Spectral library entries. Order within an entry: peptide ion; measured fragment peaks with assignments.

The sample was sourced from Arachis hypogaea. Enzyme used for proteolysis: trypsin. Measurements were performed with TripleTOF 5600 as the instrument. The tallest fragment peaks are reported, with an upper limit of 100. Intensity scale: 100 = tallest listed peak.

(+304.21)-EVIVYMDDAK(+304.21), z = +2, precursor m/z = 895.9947
mz = 138.043; h = 6
mz = 143.099; h = 8
mz = 145.107; h = 11
mz = 161.113; h = 9
mz = 163.100; h = 8
mz = 189.091; h = 6
mz = 201.186; h = 13
mz = 203.183; h = 12
mz = 219.195; h = 23
mz = 230.132; h = 5
mz = 259.088; h = 11
mz = 303.191; h = 5
mz = 305.208; h = 13; ann = intact tag
mz = 322.190; h = 4
mz = 323.208; h = 7
mz = 404.275; h = 13
mz = 406.262; h = 4; ann = a1
mz = 417.221; h = 4
mz = 433.253; h = 4
mz = 434.250; h = 26; ann = b1
mz = 451.301; h = 10
mz = 451.329; h = 11
mz = 468.283; h = 5
mz = 469.266; h = 6
mz = 505.331; h = 7; ann = a2
mz = 522.356; h = 29; ann = y2
mz = 532.319; h = 5
mz = 533.319; h = 18; ann = b2
mz = 533.353; h = 5
mz = 534.331; h = 13
mz = 537.291; h = 5
mz = 548.367; h = 14
mz = 563.331; h = 7
mz = 567.356; h = 4
mz = 571.282; h = 4
mz = 619.368; h = 5; ann = y3-H2O
mz = 637.370; h = 6; ann = y3
mz = 646.405; h = 24; ann = b3
mz = 647.344; h = 5
mz = 661.380; h = 4
mz = 745.470; h = 12; ann = b4
mz = 745.500; h = 9
mz = 749.362; h = 6
mz = 751.418; h = 9
mz = 759.455; h = 8
mz = 760.492; h = 7
mz = 787.391; h = 6
mz = 797.420; h = 5
mz = 815.487; h = 5
mz = 828.357; h = 4
mz = 871.387; h = 6
mz = 878.466; h = 9
mz = 886.488; h = 6
mz = 908.542; h = 5; ann = b5
mz = 912.407; h = 4
mz = 918.478; h = 5
mz = 921.527; h = 4
mz = 952.503; h = 5
mz = 978.553; h = 4
mz = 1020.607; h = 4
mz = 1034.517; h = 5
mz = 1046.466; h = 5
mz = 1046.540; h = 6
mz = 1110.567; h = 5
mz = 1120.516; h = 4
mz = 1145.575; h = 4; ann = y7
mz = 1146.643; h = 5
mz = 1258.661; h = 5; ann = y8
mz = 1259.631; h = 6
mz = 1269.654; h = 14
mz = 1340.658; h = 4; ann = b9
mz = 1341.640; h = 4
mz = 1357.719; h = 10; ann = y9
mz = 1388.738; h = 5
mz = 1468.788; h = 4
mz = 1469.774; h = 5
mz = 1486.756; h = 14
mz = 1486.843; h = 5
mz = 1487.777; h = 7
mz = 1790.952; h = 100
Probability: 0.99

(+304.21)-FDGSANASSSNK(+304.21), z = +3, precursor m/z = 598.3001
mz = 110.073; h = 50
mz = 129.067; h = 15
mz = 136.075; h = 22
mz = 141.102; h = 18
mz = 143.101; h = 30
mz = 145.098; h = 22
mz = 145.107; h = 32
mz = 147.109; h = 24
mz = 153.108; h = 21
mz = 157.061; h = 18
mz = 158.093; h = 15
mz = 161.110; h = 20
mz = 175.071; h = 15
mz = 175.115; h = 18
mz = 187.117; h = 16
mz = 201.182; h = 75
mz = 203.184; h = 29
mz = 205.193; h = 28
mz = 219.192; h = 64
mz = 221.201; h = 16
mz = 223.200; h = 24
mz = 304.225; h = 10
mz = 305.208; h = 53
mz = 309.113; h = 10
mz = 323.226; h = 17
mz = 330.146; h = 21
mz = 333.172; h = 12
mz = 338.175; h = 9
mz = 347.179; h = 20
mz = 356.163; h = 10
mz = 362.231; h = 12
mz = 373.190; h = 10
mz = 374.232; h = 16
mz = 377.141; h = 12
mz = 388.291; h = 13
mz = 392.230; h = 10
mz = 424.278; h = 22; ann = a1
mz = 449.247; h = 10; ann = y6^2+
mz = 450.316; h = 10
mz = 451.278; h = 8
mz = 451.317; h = 100; ann = y1
mz = 452.281; h = 62; ann = b1
mz = 461.305; h = 13
mz = 463.307; h = 12
mz = 468.194; h = 11
mz = 469.300; h = 12
mz = 473.299; h = 17
mz = 484.230; h = 18
mz = 491.311; h = 48
mz = 533.808; h = 10
mz = 548.338; h = 18; ann = y2-NH3
mz = 565.357; h = 51; ann = y2
mz = 565.383; h = 11
mz = 567.303; h = 70
mz = 567.311; h = 15; ann = b2
mz = 567.333; h = 23
mz = 574.300; h = 8
mz = 588.382; h = 15
mz = 596.305; h = 9
mz = 624.311; h = 15
mz = 624.333; h = 29; ann = b3
mz = 624.356; h = 18
mz = 652.377; h = 16
mz = 652.402; h = 33; ann = y3
mz = 683.348; h = 18
mz = 683.380; h = 15
mz = 687.431; h = 17
mz = 688.404; h = 9
mz = 693.322; h = 17
mz = 693.341; h = 52; ann = b4-H2O
mz = 693.370; h = 29
mz = 711.351; h = 95; ann = b4
mz = 721.422; h = 8; ann = y4-H2O
mz = 739.392; h = 23
mz = 739.416; h = 24; ann = y4
mz = 739.444; h = 30
mz = 754.400; h = 17; ann = a5
mz = 764.383; h = 9; ann = b5-H2O
mz = 764.406; h = 16
mz = 774.453; h = 9
mz = 778.425; h = 8
mz = 782.357; h = 17
mz = 782.389; h = 43; ann = b5
mz = 782.413; h = 55
mz = 790.427; h = 13
mz = 809.448; h = 9
mz = 826.458; h = 21; ann = y5
mz = 826.490; h = 13
mz = 868.442; h = 12; ann = a6
mz = 879.433; h = 10
mz = 896.411; h = 12
mz = 896.437; h = 63; ann = b6
mz = 896.457; h = 39
mz = 896.477; h = 27
mz = 898.445; h = 11
mz = 949.449; h = 8; ann = b7-H2O
mz = 952.495; h = 10
mz = 967.454; h = 9
mz = 967.494; h = 34; ann = b7
mz = 968.477; h = 9
Probability: 0.99

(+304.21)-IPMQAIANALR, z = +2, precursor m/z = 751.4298
mz = 136.076; h = 5
mz = 141.097; h = 5
mz = 143.102; h = 8
mz = 145.102; h = 14
mz = 147.105; h = 4
mz = 149.121; h = 4
mz = 163.102; h = 6
mz = 175.121; h = 8; ann = y1
mz = 201.113; h = 7
mz = 201.171; h = 6
mz = 201.184; h = 11
mz = 203.187; h = 4
mz = 211.145; h = 5
mz = 219.192; h = 18
mz = 259.100; h = 5
mz = 304.220; h = 6
mz = 304.239; h = 6
mz = 305.211; h = 22
mz = 324.226; h = 3
mz = 331.139; h = 4
mz = 348.151; h = 4
mz = 357.159; h = 6; ann = PMQ internal
mz = 361.205; h = 3
mz = 369.205; h = 3
mz = 390.297; h = 12
mz = 390.321; h = 3
mz = 413.230; h = 4
mz = 417.295; h = 4
mz = 418.213; h = 2
mz = 418.294; h = 93
mz = 428.193; h = 7
mz = 429.219; h = 3
mz = 451.319; h = 18
mz = 497.268; h = 3
mz = 525.295; h = 3
mz = 538.327; h = 3
mz = 541.284; h = 6; ann = PMQAI internal
mz = 544.324; h = 5; ann = y5
mz = 549.327; h = 3
mz = 552.269; h = 3
mz = 564.409; h = 3
mz = 609.360; h = 3
mz = 612.340; h = 5
mz = 625.358; h = 3
mz = 637.365; h = 3
mz = 646.394; h = 3; ann = b3
mz = 657.409; h = 3; ann = y6
mz = 663.322; h = 2
mz = 680.419; h = 5
mz = 681.336; h = 3
mz = 682.370; h = 4
mz = 709.358; h = 3
mz = 725.402; h = 3
mz = 726.357; h = 16
mz = 726.388; h = 7
mz = 726.405; h = 3
mz = 728.432; h = 5
mz = 742.422; h = 3
mz = 774.498; h = 3
mz = 797.431; h = 7
mz = 806.358; h = 3
mz = 806.892; h = 3
mz = 825.428; h = 16
mz = 825.478; h = 5
mz = 845.487; h = 2; ann = b5
mz = 856.505; h = 4; ann = y8
mz = 864.461; h = 5
mz = 871.530; h = 3
mz = 893.445; h = 3
mz = 910.481; h = 4
mz = 928.425; h = 5
mz = 987.503; h = 8
mz = 988.564; h = 3
mz = 1007.587; h = 4
mz = 1008.494; h = 3
mz = 1013.526; h = 2
mz = 1020.414; h = 3
mz = 1035.583; h = 9
mz = 1067.607; h = 3
mz = 1068.508; h = 3
mz = 1084.568; h = 89
mz = 1084.599; h = 100; ann = y10
mz = 1084.662; h = 11
mz = 1085.637; h = 15
mz = 1098.682; h = 3
mz = 1139.628; h = 3
mz = 1148.540; h = 3
mz = 1149.613; h = 2
mz = 1180.670; h = 3
mz = 1197.646; h = 12
mz = 1197.671; h = 15; ann = b9-NH3
mz = 1197.698; h = 10
mz = 1197.730; h = 8
mz = 1263.588; h = 3
mz = 1263.636; h = 4
mz = 1359.791; h = 3
mz = 1471.863; h = 3
mz = 1499.884; h = 7
mz = 1501.869; h = 74
mz = 1502.918; h = 12
Probability: 0.99